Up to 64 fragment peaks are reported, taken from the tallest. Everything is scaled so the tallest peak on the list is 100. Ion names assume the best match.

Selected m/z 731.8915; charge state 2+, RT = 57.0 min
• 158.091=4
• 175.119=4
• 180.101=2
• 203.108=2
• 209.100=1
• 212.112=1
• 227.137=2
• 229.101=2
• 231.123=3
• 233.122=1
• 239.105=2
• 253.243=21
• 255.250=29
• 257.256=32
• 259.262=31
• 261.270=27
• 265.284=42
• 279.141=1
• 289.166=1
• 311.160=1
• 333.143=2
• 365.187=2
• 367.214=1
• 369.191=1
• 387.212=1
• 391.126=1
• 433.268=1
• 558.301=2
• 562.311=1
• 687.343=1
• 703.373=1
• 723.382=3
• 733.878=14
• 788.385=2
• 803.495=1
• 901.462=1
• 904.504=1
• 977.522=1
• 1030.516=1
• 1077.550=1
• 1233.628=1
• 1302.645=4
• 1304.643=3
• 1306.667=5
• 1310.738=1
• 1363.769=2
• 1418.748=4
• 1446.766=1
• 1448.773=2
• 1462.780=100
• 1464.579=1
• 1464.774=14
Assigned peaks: 175.12 -> y1; 289.17 -> y2; 558.30 -> y5; 687.34 -> y6; 788.39 -> y7; 901.46 -> y8; 1030.52 -> y9; 433.27 -> b1; 562.31 -> b2; 158.09 -> y1-NH3; 369.19 -> y3-NH3; 723.38 -> precursor-NH3²⁺; 1462.78 -> precursor
Top hit: [TMTpro]-QELTEATPNR (highly likely)
Modified residues: a TMTpro tag on the N-terminus
Precursor error: -4.3 ppm
Matched intensity: 31%
Source protein: Alpha-N-acetylglucosaminidase (Naglu, G3HLX3)
Organism: Cricetulus griseus
Specificity: one end was not made by the enzyme

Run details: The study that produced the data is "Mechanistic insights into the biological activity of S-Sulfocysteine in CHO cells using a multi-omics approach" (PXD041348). Biological source: Cricetulus griseus. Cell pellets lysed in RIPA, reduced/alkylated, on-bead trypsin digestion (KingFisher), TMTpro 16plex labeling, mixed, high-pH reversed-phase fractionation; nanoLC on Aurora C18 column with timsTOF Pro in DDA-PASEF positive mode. Experimental condition: run type: fraction series; strain: CHO-K1 GS; material: cells; extract: tryptic peptides, high pH reversed-phase fraction; fraction: fraction 1. Cleaved with trypsin. Spectra from timsTOF Pro.